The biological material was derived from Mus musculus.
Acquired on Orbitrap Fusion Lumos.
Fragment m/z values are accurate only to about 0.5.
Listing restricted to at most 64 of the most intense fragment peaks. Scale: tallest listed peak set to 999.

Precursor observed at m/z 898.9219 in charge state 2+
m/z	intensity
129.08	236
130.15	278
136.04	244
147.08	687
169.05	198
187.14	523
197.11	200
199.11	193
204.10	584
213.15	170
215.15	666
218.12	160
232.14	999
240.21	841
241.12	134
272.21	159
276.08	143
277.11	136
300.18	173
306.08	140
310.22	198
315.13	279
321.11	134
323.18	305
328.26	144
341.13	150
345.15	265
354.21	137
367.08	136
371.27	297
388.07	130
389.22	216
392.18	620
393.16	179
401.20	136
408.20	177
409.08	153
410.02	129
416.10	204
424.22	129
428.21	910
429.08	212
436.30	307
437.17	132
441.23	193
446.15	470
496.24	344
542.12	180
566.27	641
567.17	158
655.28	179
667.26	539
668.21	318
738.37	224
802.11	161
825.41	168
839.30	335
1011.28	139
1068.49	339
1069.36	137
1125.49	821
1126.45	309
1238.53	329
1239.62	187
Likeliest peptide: GAFIGYPGAPGYFKS[+79.9663]GK, unlikely; alternatively GAFIGY[+79.9663]PGAPGYFKSGK, unlikely; alternatively GAFIGYPGAPGY[+79.9663]FKSGK, unlikely
Localization is not certain.
Precursor neutral mass: 1795.829 Da
Assigned peaks, assuming the first: 129.08 [b2+]; 130.15 [y1-NH3+]; 136.04 [Imm-Y]; 147.08 [y1+]; 204.10 [y2+]; 276.08 [b3+]; 371.27 [b4-H2O+ or y3+]; 389.22 [b4+]; 401.20 [y4-H3PO4+]; 428.21 [b5-H2O+]; 429.08 [b5-H2O+ isotope]; 446.15 [b5+]